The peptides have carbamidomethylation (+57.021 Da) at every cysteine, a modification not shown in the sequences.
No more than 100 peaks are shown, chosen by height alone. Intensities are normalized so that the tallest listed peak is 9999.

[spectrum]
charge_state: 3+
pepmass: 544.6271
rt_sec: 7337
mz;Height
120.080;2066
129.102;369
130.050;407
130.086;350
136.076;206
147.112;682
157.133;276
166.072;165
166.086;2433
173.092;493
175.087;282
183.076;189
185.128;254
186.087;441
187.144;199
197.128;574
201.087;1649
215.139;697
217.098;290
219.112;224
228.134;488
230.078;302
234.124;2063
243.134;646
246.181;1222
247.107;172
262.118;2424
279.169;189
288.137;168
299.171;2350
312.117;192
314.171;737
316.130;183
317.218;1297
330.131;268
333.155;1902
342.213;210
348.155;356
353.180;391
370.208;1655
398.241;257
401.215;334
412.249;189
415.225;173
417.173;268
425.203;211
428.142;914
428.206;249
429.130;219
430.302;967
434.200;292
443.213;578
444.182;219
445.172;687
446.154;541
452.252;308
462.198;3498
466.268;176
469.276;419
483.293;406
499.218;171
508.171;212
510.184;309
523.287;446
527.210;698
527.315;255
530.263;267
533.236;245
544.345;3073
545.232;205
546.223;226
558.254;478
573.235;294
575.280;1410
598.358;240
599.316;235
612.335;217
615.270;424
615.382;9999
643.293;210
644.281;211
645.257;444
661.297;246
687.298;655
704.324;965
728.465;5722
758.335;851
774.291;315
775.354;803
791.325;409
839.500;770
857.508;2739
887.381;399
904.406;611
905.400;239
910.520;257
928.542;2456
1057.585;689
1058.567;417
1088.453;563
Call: NFAEIEAEIANLAVK
P(correct): 99%
Could also be: none
Chemical formula: C73H118N18O24
Theoretical neutral mass: 1630.8566 Da
Backbone bonds with an ion: 12 of 14
Protein: Dihydrolipoyllysine-residue succinyltransferase component of 2-oxoglutarate dehydrogenase complex (odhB, Q99U75)
Position in protein: 307-321
Taxon: Staphylococcus aureus
Measured neutral mass: 1630.859 Da
Order not shown by the fragments: N1-F2, A10-N11
Marked peaks: 615.38 = y6, 728.47 = y7, 462.20 = b4, 857.51 = y8, 928.54 = y9, 262.12 = b2, 299.17 = int(IAN), 120.08 = F immonium, 234.12 = a2, 333.16 = b3, 370.21 = int(ANLA), 201.09 = int(AE), 575.28 = b5, 317.22 = y3, 246.18 = y2, 430.30 = y4, 704.32 = b6, 758.34 = b7-NH3, 775.35 = b7, 839.50 = y8-H2O, 314.17 = int(AEI), 215.14 = int(EI-CO), 1057.59 = y10, 445.17 = b4-NH3, 147.11 = y1, 687.30 = b6-NH3, 243.13 = int(EI), 904.41 = b8, 443.21 = int(AEIE), 173.09 = int(AE-CO), 228.13 = int(NL), 558.25 = b5-NH3, 186.09 = int(AN), 887.38 = b8-NH3, 129.10 = y1-H2O, 348.16 = int(FAE), 130.09 = y1-NH3, 434.20 = a4, 157.13 = int(IA-CO), 330.13 = int(EAE), 398.24 = int(NLAV), 527.32 = y5-NH3, 185.13 = int(IA), 598.36 = y6-NH3, 219.11 = int(FA), 444.18 = b4-H2O, 312.12 = int(EAE-H2O), 183.08 = int(AE-H2O), 316.13 = b3-NH3

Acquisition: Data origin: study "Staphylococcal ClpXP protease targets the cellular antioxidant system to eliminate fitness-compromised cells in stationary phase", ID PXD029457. Biological source: Staphylococcus aureus. The peptides result from digestion with trypsin. Spectra were acquired on Orbitrap Fusion Lumos.